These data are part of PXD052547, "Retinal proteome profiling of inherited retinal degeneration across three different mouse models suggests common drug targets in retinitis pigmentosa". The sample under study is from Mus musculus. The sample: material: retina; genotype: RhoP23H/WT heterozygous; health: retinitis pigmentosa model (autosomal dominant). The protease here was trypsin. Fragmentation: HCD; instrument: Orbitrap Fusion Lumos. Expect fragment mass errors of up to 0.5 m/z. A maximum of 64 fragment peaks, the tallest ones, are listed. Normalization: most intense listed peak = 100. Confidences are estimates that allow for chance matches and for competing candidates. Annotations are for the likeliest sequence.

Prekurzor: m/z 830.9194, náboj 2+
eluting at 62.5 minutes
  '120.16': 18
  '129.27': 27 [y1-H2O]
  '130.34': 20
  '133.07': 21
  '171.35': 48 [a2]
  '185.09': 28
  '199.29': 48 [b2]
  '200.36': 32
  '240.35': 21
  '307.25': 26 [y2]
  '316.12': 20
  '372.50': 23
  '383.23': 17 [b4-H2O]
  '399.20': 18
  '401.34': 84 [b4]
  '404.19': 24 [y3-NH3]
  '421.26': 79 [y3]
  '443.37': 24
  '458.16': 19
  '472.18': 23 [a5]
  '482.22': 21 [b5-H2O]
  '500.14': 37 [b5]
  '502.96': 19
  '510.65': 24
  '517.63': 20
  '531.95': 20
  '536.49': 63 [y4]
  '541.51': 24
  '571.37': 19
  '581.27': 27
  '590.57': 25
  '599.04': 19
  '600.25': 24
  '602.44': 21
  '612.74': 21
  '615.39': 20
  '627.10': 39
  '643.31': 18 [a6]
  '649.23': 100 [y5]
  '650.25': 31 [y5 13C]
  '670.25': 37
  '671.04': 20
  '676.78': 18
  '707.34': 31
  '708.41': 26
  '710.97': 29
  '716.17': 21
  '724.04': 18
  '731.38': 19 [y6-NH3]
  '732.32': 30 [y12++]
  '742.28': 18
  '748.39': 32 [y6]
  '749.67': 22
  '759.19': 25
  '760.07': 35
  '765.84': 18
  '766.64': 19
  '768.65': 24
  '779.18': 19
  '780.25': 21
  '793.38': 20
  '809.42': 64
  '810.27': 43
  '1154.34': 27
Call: TPSDVK(carb)ELVLDNC(cam)K [probable, 90%]
Chemical formula: C69H117N19O26S; Precursor mass error: +6.3 ppm; Bond coverage: 8 of 13; Protein match: Acidic leucine-rich nuclear phosphoprotein 32 family member A (Anp32a, O35381); Protein positions: 15-28; Protein's organism: Mus musculus; Stretches of unproven order: T1-P2, S3-D4, K6-L8, C13-K14